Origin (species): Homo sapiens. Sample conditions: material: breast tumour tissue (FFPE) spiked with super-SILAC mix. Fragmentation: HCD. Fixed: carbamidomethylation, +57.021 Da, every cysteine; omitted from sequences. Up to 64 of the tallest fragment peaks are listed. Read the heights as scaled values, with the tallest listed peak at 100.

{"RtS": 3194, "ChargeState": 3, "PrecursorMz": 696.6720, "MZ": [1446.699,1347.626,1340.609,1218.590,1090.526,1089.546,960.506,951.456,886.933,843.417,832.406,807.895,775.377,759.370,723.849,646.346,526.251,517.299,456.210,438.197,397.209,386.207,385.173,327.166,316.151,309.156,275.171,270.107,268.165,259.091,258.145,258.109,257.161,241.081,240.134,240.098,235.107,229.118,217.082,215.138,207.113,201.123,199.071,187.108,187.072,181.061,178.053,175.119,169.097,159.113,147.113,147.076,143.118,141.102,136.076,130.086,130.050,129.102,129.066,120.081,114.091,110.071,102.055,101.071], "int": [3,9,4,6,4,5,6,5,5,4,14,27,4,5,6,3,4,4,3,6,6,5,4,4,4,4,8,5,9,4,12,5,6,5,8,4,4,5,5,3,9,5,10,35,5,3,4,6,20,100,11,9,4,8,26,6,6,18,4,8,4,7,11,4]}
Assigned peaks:
mz,ion
159.113,a2
187.108,b2
807.895,y14^2
169.097,b2-H2O
129.102,y1-H2O
832.406,y7
258.145,y2-NH3
102.055,Imm-E
147.113,y1
199.071,internal ES-H2O
1347.626,y11
268.165,internal PAV
240.134,internal APA
275.171,y2
130.086,y1-NH3
960.506,y8
1218.590,y10
397.209,internal PAVE
257.161,y2-H2O
723.849,y12^2
258.109,internal EQ
201.123,internal VE-CO
217.082,internal ES
187.072,internal GE
1089.546,y9
241.081,internal EE-H2O
951.456,y17^2
759.370,y13^2
229.118,internal VE
886.933,y16^2
386.207,y3-H2O
316.151,b3
101.071,Imm-Q
259.091,internal EE
240.098,internal EQ-H2O
327.166,internal SAPA
526.251,internal PAVEE
385.173,b4-H2O
517.299,y4
843.417,y15^2
775.377,y6
1446.699,y12
646.346,y5
456.210,b5-H2O
Top candidate: SVESAPAVEEEKGEELEQK
Confidence: 99%
Could also be: none found
Intensity explained: 77%
Bond coverage: 16 of 18
Organism: Homo sapiens
Precursor neutral mass: 2086.994 Da